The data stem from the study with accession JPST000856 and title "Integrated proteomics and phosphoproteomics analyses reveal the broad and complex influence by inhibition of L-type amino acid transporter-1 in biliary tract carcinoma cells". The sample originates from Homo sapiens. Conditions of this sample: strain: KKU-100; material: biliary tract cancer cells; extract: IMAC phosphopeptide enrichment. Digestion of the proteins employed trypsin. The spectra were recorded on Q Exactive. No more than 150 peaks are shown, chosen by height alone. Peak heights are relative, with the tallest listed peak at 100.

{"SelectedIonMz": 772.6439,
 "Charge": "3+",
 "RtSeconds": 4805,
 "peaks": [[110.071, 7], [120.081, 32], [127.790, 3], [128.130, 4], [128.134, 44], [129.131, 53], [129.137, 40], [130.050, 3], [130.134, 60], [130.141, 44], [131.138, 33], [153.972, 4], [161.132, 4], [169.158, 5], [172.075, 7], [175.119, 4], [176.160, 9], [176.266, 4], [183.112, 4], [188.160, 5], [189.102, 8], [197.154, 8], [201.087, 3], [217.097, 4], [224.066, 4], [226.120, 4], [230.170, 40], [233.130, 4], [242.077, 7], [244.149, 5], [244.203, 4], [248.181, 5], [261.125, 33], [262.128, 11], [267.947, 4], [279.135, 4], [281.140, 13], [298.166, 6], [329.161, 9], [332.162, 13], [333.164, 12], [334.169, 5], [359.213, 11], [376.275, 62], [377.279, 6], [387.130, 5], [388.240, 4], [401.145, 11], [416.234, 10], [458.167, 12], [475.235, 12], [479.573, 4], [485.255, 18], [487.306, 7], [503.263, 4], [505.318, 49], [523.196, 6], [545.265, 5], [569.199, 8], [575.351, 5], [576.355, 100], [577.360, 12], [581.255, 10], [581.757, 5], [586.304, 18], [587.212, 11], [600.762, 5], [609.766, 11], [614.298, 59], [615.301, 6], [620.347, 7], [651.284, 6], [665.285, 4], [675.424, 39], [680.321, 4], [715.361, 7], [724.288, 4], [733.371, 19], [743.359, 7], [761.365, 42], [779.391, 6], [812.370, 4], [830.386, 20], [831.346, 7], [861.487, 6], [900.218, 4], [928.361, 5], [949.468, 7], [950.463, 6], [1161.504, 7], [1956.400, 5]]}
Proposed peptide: [+229.1629]-EGS[+79.9663]EFS[+79.9663]FS[+79.9663]DGEVAEK[+229.1629]
Reliability: good, 85%
Other possibilities: another sequence or form - speculative, 15%
Modifications: a TMT 6/10/11-plex tag on the N-terminus, phosphorylation on S3, phosphorylation on S6, phosphorylation on S8 and a TMT 6/10/11-plex tag on K15 | Calculated monoisotopic mass: 2314.9091 Da | Precursor error: +0.3 ppm | Bonds covered: 7 of 14 | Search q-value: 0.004 | Taxon: Homo sapiens | Precursor neutral mass: 2314.910 Da | Order not shown by the fragments: S3-D9, G10-E11
Assigned peaks:
120.081,immonium F
128.130,reporter
128.134,reporter
129.131,reporter
129.137,reporter
130.134,reporter
130.141,reporter
131.138,reporter
201.087,int. AE
230.170,intact tag
359.213,b_1
376.275,y_1
377.279,y_1 13C
388.240,a_2
416.234,b_2
485.255,b_3-98
487.306,y_2-18
505.318,y_2
576.355,y_3
577.360,y_3 13C
614.298,b_4-98
615.301,b_4-98 13C
675.424,y_4
761.365,b_5-98
861.487,y_6
928.361,b_6-98